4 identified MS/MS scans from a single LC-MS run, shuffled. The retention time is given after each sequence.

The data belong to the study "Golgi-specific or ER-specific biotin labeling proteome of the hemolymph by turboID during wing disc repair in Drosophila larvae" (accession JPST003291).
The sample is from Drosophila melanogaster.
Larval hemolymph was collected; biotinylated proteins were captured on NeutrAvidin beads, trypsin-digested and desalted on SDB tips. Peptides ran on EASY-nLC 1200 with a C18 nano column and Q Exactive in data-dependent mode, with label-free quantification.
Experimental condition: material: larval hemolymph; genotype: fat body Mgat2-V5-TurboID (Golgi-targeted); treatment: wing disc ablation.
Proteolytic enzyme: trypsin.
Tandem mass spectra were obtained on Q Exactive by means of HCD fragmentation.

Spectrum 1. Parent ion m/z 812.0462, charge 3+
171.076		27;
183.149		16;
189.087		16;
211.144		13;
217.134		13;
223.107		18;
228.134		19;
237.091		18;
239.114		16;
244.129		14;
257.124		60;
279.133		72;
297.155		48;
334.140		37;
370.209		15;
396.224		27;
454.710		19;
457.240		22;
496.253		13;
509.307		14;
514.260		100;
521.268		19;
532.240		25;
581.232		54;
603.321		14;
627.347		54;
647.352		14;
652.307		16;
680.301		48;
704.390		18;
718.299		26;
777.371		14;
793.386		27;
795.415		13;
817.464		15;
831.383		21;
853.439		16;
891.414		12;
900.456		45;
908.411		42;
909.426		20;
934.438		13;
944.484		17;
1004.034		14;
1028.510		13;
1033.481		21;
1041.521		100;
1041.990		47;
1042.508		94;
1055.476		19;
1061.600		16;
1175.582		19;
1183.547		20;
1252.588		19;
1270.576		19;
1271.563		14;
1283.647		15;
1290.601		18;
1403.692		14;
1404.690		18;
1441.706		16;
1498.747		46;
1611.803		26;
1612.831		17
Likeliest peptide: STYPGSSDHVIDFQSWIGSLTH 99%
Fragment ions:
514.26	y5
257.12	y2
627.35	y6
581.23	internal PGSSDH
1041.99	y19²⁺
900.46	y8
334.14	b3-H2O
171.08	b2-H2O
457.24	y4
1033.48	y19-NH3²⁺
1175.58	y10
1404.69	y12 isotope
1290.60	y11
239.11	y2-H2O
189.09	b2
370.21	y3
1403.69	y12
496.25	y5-H2O
1028.51	y9
795.42	y7-H2O
Elution time: 52.0 minutes

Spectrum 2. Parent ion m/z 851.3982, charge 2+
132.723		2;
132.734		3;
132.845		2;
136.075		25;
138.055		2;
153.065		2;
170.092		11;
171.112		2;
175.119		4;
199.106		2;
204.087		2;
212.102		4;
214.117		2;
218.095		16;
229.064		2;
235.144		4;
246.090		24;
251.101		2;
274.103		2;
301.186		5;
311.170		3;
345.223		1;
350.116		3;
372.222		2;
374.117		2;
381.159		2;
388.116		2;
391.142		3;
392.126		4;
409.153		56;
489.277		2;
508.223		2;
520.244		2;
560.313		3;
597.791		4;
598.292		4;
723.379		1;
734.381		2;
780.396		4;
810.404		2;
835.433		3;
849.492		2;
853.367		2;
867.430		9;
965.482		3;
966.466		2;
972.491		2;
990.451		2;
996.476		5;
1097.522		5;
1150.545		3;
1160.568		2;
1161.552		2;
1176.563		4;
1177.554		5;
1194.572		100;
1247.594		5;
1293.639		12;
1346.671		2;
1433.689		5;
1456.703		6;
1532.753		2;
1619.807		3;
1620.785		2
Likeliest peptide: NMYVPTESGYASNLR 99%
Fragment ions:
1194.57	y11
409.15	b3
136.08	immonium Y
246.09	b2
218.10	a2
1293.64	y12
867.43	y8
1456.70	y13
1097.52	y10
1177.55	y11-NH3
996.48	y9
780.40	y7
1176.56	y11-H2O
392.13	b3-NH3
175.12	y1
598.29	y11²⁺ isotope
597.79	y11²⁺
391.14	b3-H2O
560.31	y5
508.22	b4
229.06	b2-NH3
199.11	internal PT
171.11	internal PT-CO
489.28	y4
381.16	a3
274.10	internal ESG
723.38	y6
Elution time: 28.1 minutes

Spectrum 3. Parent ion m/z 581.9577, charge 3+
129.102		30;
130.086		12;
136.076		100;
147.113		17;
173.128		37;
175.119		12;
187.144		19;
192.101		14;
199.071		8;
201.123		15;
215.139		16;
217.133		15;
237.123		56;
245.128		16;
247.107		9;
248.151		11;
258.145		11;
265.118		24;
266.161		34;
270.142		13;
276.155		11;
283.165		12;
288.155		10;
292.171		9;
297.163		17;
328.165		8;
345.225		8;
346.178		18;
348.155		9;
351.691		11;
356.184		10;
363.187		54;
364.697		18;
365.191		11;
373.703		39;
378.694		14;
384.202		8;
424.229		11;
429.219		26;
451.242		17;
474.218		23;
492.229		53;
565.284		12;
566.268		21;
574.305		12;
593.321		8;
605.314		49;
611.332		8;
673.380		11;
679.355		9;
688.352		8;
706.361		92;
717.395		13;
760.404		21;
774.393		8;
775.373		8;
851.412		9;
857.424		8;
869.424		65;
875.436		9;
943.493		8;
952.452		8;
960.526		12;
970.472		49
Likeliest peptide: HKPFTYTYTIESEK 99%
Fragment ions:
136.08	immonium Y
706.36	y6
869.42	y7
237.12	internal TY-CO
363.19	y3
492.23	y4
970.47	y8
605.31	y5
266.16	b2
129.10	y1-H2O
429.22	b7-H2O²⁺
265.12	internal TY
474.22	y4-H2O
187.14	internal TI-CO
346.18	internal PFT
147.11	y1
297.16	b5-H2O²⁺
215.14	internal TI
245.13	internal PF
217.13	internal PF-CO
378.69	b6-H2O²⁺
130.09	y1-NH3
258.15	y2-H2O
276.16	y2
248.15	b2-H2O
247.11	internal TY-H2O
851.41	y7-H2O
875.44	b7
688.35	y6-H2O
857.42	b7-H2O
593.32	b5-H2O
774.39	b6
611.33	b5
952.45	y8-H2O
328.17	internal PFT-H2O
Elution time: 20.1 minutes

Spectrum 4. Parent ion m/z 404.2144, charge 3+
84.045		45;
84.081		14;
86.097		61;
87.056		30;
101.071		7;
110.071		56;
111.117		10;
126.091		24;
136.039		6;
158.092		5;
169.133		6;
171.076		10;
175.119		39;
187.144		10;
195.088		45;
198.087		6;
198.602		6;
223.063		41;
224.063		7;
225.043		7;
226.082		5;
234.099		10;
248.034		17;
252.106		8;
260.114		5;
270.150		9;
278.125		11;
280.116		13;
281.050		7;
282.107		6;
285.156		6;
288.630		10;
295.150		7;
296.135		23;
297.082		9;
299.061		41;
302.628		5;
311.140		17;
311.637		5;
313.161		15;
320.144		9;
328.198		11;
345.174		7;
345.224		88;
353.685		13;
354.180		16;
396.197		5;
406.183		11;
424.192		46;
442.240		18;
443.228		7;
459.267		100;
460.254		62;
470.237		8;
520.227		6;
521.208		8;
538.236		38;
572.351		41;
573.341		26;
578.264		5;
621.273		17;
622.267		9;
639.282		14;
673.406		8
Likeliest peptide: HGTQNTINK(ac)R 99%
Fragment ions:
459.27	y3
345.22	y2
86.10	immonium L/I
110.07	immonium H
424.19	b4
84.05	immonium Q-NH3
195.09	b2
572.35	y4
175.12	y1
538.24	b5
87.06	immonium N
126.09	immonium K(ac)-NH3
296.14	b3
442.24	y3-NH3
621.27	b6-H2O
311.14	b6-H2O²⁺
639.28	b6
328.20	y2-NH3
406.18	b4-H2O
278.13	b3-H2O
320.14	b6²⁺
521.21	b5-NH3
101.07	immonium Q
285.16	internal NK(ac)
520.23	b5-H2O
396.20	a4
158.09	y1-NH3
Elution time: 10.0 minutes